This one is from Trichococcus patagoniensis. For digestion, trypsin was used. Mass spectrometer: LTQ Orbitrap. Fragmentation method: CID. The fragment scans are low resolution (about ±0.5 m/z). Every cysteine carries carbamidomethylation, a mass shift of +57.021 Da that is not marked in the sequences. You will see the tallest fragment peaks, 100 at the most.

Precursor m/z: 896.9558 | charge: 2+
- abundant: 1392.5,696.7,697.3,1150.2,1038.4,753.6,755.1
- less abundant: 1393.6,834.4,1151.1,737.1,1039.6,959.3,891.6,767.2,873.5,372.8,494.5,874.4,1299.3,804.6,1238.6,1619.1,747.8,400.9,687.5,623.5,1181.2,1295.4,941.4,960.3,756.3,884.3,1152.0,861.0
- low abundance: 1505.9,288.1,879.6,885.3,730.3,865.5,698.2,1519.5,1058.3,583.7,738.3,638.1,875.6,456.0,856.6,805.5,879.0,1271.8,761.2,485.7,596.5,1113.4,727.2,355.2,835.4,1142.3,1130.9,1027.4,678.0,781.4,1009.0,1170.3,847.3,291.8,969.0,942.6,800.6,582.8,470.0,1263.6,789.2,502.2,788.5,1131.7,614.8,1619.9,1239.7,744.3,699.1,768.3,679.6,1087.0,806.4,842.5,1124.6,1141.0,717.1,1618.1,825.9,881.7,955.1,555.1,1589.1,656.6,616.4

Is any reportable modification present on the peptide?
No reportable modification.

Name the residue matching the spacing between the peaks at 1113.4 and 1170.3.
Observed 56.9, residue mass 57.0, matched to glycine (G).

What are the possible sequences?
VGMLPGSIFGPGGEGYVR
ID confidence: confident
Also possible: none

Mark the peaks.
y_14 (1392.5), y_14++ (696.7), y_10 (1038.4), y_15++ (753.6), b_8 (755.1), y_14 iso1 (1393.6), y_8 (834.4), y_7 or b_8-H2O (737.1), y_10 iso1 (1039.6), b_10 (959.3), b_14 (1299.3), y_12 (1238.6), b_4 (400.9), y_13 (1295.4), b_10-H2O (941.4), b_10 iso1 (960.3), b_8 iso1 (756.3), b_9-H2O (884.3), b_3 (288.1), b_16 (1519.5), b_12 (1113.4), a_8 (727.2), y_8 iso1 (835.4), b_13 (1170.3), y_12 iso1 (1239.7), b_6 (555.1)

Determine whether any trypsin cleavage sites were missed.
No missed cleavages.

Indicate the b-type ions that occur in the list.
b3, b4, b6, b8, b10, b12, b13, b14 and b16.